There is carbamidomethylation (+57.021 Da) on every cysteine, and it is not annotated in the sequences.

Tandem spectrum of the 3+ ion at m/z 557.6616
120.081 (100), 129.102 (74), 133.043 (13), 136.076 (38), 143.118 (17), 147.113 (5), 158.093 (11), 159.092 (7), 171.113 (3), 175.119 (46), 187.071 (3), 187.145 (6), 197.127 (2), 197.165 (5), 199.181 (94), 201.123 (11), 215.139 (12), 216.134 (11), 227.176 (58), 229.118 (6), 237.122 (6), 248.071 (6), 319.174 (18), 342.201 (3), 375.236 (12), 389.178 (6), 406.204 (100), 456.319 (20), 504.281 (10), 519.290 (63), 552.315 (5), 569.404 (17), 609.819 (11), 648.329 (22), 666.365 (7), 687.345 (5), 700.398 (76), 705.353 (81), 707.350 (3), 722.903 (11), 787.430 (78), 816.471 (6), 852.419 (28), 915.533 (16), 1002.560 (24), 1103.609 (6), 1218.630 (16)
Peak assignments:
199.181: a2
787.430: y7
700.398: y6
227.176: b2
175.119: y1
1002.560: y9
1218.630: y11
915.533: y8
375.236: y3
201.123: int. SI
609.819: y11++
158.093: y1-NH3
216.134: int. SK
722.903: y13++
504.281: y4
666.365: y12++
229.118: int. LD
1103.609: y10
552.315: y10++
342.201: int. LLD
197.127: int. PV
Possible identities: {"ILLLDTSKSPVESIR": "near certain, 99%"}
PTMs: none | Mass error: +0.9 ppm | Share of listed intensity explained: 44% | Backbone bonds with an ion: 11 of 14 | Neutral mass: 1669.963 Da | Order not fixed by the main ion series: P10-V11, S13-I14
Probably mixed in: KITLISCFGEISGSR, charge 3, m/z 556.63; its peaks: y3 319.174, y4 406.204, b4 456.319, y5 519.290, b5 569.404, y6 648.329, y7 705.353, b7 816.471, y8 852.419

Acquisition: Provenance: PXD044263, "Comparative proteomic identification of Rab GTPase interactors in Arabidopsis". The sample is from Arabidopsis thaliana. The proteins had been digested by trypsin. Instrument | Q Exactive.